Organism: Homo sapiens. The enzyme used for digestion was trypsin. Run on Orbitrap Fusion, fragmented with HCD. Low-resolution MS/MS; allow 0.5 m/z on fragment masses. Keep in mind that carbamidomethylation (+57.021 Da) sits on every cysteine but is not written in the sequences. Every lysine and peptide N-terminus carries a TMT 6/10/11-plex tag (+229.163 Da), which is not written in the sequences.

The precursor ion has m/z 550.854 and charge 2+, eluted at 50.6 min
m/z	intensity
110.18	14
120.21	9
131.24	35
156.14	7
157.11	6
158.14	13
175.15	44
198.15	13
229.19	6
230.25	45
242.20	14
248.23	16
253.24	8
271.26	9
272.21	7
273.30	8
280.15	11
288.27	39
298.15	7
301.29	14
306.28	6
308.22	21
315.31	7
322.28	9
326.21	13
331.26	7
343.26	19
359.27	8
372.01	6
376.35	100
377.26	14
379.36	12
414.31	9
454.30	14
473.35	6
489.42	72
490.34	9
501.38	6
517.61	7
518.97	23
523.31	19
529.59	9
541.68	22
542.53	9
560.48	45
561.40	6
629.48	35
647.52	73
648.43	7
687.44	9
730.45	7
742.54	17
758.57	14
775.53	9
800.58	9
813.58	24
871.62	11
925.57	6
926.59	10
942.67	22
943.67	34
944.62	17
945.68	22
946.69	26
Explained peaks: 175.15 = y1, 288.27 = y2, 359.27 = y3, 687.44 = y6, 800.58 = y7, 301.29 = b1, 414.31 = b2, 501.38 = b3, 629.48 = b4, 742.54 = b5, 813.58 = b6, 926.59 = b7, 158.14 = y1-NH3, 271.26 = y2-NH3, 273.30 = a1, 473.35 = a3
Ranking:
- ALSQLALR (prob. 99%)
PTMs: only the fixed ones
Formula: C46[13C]4H90N13[15N]O13
Matched intensity: 23%
Protein match: DNA replication factor Cdt1 (CDT1, Q9H211)
Order not shown by the fragments: none